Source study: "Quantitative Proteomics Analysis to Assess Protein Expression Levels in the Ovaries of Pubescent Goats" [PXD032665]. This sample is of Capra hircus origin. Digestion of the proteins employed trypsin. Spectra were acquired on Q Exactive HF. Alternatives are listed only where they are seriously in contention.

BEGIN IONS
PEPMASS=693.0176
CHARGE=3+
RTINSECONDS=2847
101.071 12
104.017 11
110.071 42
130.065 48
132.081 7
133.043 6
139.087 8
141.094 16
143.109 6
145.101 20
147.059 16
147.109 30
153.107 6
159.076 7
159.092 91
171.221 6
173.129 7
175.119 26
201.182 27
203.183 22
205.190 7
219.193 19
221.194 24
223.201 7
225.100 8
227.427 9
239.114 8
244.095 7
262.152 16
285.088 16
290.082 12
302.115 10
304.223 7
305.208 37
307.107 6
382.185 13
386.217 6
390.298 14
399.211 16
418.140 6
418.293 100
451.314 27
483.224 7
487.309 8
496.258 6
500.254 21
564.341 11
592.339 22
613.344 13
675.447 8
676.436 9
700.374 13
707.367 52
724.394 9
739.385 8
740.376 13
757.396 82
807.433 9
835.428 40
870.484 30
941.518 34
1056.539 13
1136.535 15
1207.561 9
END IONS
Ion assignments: y1 +R 175.119; y2 +S 262.152; y3 +H 399.211; y4 +T 500.254; y5 +L 613.344; y6 +S 700.374; y7 +G 757.396; y8 +L 870.484; y9 +A 941.518; y10 +D 1056.539; b1 +[+304.2054]-I 418.293; b2 +C[+71.0371] 592.339; b3 +D 707.367; b4 +Q 835.428; b6 +WD 1136.535; b7 +A 1207.561; y3-NH3 382.185; y4-NH3 483.224; y7-H2O 739.385; y7-NH3 740.376; a1 390.298; a2 564.341; a4 807.433; HS internal 225.100; TH internal 239.114; DQ internal 244.095; C[+71.0371]D internal 290.082; WD internal 302.115; C[+71.0371]DQ internal 418.140; Imm-Q 101.071; Imm-H 110.071; Imm-W 159.092
Plausible peptides:
1. [+304.2054]-IC[+71.0371]DQWDALGSLTHSR (confidence 90%)
Elemental formula: C82[13C]7H141N26[15N]O28S; Monoisotopic mass: 2076.0365 Da; Precursor error: -2.7 ppm; Explained intensity: 63%; Cleavages seen: 14 of 14; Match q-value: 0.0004; Neutral mass: 2076.031 Da